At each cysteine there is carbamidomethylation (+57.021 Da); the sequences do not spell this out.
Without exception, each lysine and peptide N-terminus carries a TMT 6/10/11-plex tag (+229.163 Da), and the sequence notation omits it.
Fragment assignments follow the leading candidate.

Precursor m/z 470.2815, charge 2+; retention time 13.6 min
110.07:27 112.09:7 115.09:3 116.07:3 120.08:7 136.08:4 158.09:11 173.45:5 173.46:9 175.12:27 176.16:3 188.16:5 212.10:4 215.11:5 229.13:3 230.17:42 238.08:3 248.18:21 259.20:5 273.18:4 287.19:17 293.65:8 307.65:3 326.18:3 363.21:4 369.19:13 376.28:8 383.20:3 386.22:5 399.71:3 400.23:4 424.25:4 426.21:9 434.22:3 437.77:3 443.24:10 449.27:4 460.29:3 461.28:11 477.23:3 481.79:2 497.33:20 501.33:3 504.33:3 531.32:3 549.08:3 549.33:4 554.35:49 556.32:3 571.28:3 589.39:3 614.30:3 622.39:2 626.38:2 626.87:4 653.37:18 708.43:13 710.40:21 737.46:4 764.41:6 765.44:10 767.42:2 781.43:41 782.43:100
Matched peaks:
| m/z | ion |
|---|---|
| 112.09 | immonium R-NH3 |
| 158.09 | y1-NH3 |
| 175.12 | y1 |
| 212.10 | int(GPG) |
| 215.11 | y2-NH3 |
| 230.17 | intact tag |
| 259.20 | a1 |
| 287.19 | b1 |
| 369.19 | y4-NH3 |
| 386.22 | y4 |
| 426.21 | y5-NH3 |
| 443.24 | y5 |
| 461.28 | precursor-H2O 2+ |
| 497.33 | b3 |
| 554.35 | b4 |
| 556.32 | y6 |
| 653.37 | y7 |
| 708.43 | b6 |
| 737.46 | a7 |
| 765.44 | b7 |
Plausible peptides:
  GPLGPGGR (near certain)
PTMs: only the fixed ones
Chemical formula: C38[13C]4H71N12[15N]O11
Theoretical neutral mass: 938.5501 Da
Precursor mass error: -1.7 ppm
Cleavages seen: 6 of 7
From protein: Cell death regulator Aven (AVEN, Q9NQS1)
Taxon: Homo sapiens
Precursor neutral mass: 938.548 Da

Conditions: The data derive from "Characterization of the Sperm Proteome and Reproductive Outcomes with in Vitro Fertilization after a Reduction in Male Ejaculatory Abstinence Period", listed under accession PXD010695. The sample was obtained from Homo sapiens. The study asks why semen from a short ejaculatory abstinence gives better sperm quality and IVF outcomes. Normal men gave a semen sample after 3–7 days of abstinence and a second one after 1–3 hours, and sperm proteomes and protein lysine modifications were compared between the two abstinence periods. Conditions of this sample: material: sperm from semen; clinical group: normal. Enzyme: trypsin. The mass spectrometer used was Orbitrap Fusion, with HCD as the fragmentation method.